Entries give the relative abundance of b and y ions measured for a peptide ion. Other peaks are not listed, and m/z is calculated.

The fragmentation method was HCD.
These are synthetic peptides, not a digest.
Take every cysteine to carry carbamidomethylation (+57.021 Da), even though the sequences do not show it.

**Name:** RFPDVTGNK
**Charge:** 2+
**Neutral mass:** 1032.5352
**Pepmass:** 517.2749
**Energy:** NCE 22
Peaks
[147.113, 280] (y1)
[261.156, 150] (y2)
[304.177, 100] (b2)
[318.177, 190] (y3)
[358.690, 40] (b6^2)
[419.225, 150] (y4)
[444.222, 50] (b8^2)
[516.257, 1000] (b4)
[518.293, 760] (y5)
[615.325, 280] (b5)
[716.373, 270] (b6)
[730.373, 110] (y7)
[773.394, 240] (b7)
[877.441, 120] (y8)
[887.437, 340] (b8)

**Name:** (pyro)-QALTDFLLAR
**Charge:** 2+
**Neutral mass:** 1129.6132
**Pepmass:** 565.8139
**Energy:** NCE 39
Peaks
[175.119, 440] (y1)
[183.076, 80] (b2)
[246.156, 450] (y2)
[296.160, 230] (b3)
[359.240, 580] (y3)
[397.208, 240] (b4)
[472.324, 580] (y4)
[512.235, 160] (b5)
[619.393, 1000] (y5)
[659.304, 20] (b6)
[734.420, 800] (y6)
[835.467, 490] (y7)
[948.551, 20] (y8)

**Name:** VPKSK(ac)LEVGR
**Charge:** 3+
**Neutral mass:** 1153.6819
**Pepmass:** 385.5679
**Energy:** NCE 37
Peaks
[175.119, 160] (y1)
[232.140, 170] (y2)
[331.209, 350] (y3)
[372.224, 10] (y6^2)
[460.251, 270] (y4)
[479.788, 170] (y8^2)
[528.314, 70] (y9^2)
[573.336, 250] (y5)
[743.441, 200] (y6)
[830.473, 1000] (y7)
[958.568, 210] (y8)

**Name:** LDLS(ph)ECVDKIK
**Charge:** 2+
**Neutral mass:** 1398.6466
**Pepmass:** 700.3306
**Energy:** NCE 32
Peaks
[147.113, 840] (y1)
[229.118, 1000] (b2)
[260.197, 490] (y2)
[388.292, 500] (y3)
[503.319, 350] (y4)
[586.275, 150] (y9^2)
[602.387, 200] (y5)
[762.418, 540] (y6)
[891.460, 360] (y7)
[1058.459, 190] (y8)